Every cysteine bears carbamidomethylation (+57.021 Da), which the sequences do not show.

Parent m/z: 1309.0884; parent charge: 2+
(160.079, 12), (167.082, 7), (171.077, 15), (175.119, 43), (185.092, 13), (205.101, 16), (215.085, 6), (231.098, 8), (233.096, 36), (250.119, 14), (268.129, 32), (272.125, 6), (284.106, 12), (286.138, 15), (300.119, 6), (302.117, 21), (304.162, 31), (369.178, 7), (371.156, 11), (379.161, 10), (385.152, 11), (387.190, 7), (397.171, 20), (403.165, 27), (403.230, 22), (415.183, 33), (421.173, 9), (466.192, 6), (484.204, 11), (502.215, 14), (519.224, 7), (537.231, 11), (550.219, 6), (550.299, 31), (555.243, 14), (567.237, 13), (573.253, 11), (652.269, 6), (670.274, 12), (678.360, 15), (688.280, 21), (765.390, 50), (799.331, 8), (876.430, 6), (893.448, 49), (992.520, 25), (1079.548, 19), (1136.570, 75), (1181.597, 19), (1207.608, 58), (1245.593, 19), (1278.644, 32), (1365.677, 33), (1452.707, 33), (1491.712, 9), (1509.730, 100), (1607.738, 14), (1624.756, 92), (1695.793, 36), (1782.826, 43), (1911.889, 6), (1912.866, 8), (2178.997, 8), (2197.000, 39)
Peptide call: MTSTPSTESAN(deam)GSSAAGSVQSQFVER 0.99
PTMs: deamidation on N11
Calculated mass: 2616.1610 Da
Matched intensity: 79%
Backbone bonds with an ion: 20 of 25
Measured neutral mass: 2616.162 Da
Stretches of unproven order: M1-T2, S3-T4, P5-E8
Annotation: 1509.73 -> y15, 1624.76 -> y16, 1136.57 -> y10, 1207.61 -> y11, 765.39 -> y6, 893.45 -> y7, 175.12 -> y1, 1782.83 -> y18, 2197.00 -> y22, 1695.79 -> y17, 233.10 -> b2, 415.18 -> internal PSTE, 1452.71 -> y14, 1365.68 -> y13, 268.13 -> internal STP-H2O, 1278.64 -> y12, 550.30 -> y4, 304.16 -> y2, 403.17 -> b4-H2O, 992.52 -> y8, 403.23 -> y3, 302.12 -> b3-H2O, 1079.55 -> y9, 205.10 -> a2, 678.36 -> y5, 286.14 -> internal STP, 1607.74 -> y16-NH3, 502.22 -> internal PSTES, 185.09 -> internal PS, 573.25 -> internal PSTESA, 421.17 -> b4, 1491.71 -> y15-H2O, 2179.00 -> y22-H2O, 231.10 -> internal TE, 167.08 -> internal PS-H2O, 387.19 -> internal TSTP, 215.09 -> b2-H2O

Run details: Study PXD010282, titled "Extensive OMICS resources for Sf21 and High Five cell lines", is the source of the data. Organisms in this study: Spodoptera frugiperda and Trichoplusia ni. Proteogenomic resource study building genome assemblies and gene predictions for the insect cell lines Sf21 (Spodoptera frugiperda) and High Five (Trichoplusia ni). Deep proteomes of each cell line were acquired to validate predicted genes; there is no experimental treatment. Experimental condition: strain: Sf21; material: cells; extract: tryptic peptides, high pH reversed-phase prefractionated; method: MaxQuant Andromeda peak list, HCD FTMS. enzyme=trypsin. Multiply charged fragments may be listed at their singly charged m/z, since the data were charge-deconvoluted.